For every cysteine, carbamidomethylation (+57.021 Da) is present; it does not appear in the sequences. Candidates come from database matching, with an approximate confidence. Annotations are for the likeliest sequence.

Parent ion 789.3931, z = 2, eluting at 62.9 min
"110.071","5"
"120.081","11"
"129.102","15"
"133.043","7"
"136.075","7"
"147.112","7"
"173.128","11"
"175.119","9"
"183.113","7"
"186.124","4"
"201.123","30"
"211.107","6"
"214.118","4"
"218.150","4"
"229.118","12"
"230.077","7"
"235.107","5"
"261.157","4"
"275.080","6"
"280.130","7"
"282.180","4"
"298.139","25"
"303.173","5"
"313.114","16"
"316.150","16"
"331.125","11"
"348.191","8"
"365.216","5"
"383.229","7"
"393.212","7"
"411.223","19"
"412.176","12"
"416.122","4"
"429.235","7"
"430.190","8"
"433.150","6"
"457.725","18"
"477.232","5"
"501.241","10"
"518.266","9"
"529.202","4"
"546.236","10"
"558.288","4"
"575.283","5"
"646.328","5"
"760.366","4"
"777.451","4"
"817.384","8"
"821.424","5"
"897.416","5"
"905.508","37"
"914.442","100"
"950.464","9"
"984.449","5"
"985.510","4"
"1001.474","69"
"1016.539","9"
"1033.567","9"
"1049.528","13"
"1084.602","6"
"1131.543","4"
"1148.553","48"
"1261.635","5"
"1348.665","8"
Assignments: {"147.112": "y1", "821.424": "y7", "950.464": "y8", "1049.528": "y9", "230.077": "b2", "331.125": "b3", "430.190": "b4", "129.102": "y1-18", "477.232": "y4-17", "1084.602": "y10-64", "313.114": "b3-18", "412.176": "b4-18"}
Sequences that fit:
1) DNTVVVENVNM[Oxidation]VTK (confidence 90%)
Chemical formula: C65H112N18O25S
Share of listed intensity explained: 15%
Bond coverage: 7 of 13
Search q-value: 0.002
Residues the ladder does not order: D1-N2, N8-T13
Further peaks fit a co-eluting peptide: TGCNIQPATAAYLAK (2+), giving y2 218.150, b4 433.150, b5 546.236, y9 905.508, y10 1033.567

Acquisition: Proteins were cut into peptides with trypsin.